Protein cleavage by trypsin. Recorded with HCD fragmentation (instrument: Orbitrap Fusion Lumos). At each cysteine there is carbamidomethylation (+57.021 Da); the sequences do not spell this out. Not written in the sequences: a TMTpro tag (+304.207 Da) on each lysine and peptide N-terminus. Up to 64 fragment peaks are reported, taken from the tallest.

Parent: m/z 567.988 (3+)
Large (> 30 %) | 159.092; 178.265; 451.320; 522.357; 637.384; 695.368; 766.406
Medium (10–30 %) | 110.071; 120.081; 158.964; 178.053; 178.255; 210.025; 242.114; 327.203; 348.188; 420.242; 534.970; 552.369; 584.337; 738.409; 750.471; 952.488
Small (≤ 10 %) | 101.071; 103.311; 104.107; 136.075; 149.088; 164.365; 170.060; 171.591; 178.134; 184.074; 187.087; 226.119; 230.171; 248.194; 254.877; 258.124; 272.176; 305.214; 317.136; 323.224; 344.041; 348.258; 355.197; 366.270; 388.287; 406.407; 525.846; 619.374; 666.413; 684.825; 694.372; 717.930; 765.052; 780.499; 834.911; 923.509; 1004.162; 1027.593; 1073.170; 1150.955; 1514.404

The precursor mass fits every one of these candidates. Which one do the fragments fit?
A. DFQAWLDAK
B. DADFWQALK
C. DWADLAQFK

Answer: A

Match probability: 99%
Fragment assignments:
b4: 766.41
immonium W: 159.09
y3: 637.38
b3: 695.37
y1: 451.32
y2: 522.36
b1: 420.24
y4: 750.47
b5: 952.49
a4: 738.41
immonium F: 120.08
whole tag: 305.21
int AW: 258.12
y3-H2O: 619.37
immonium Q: 101.07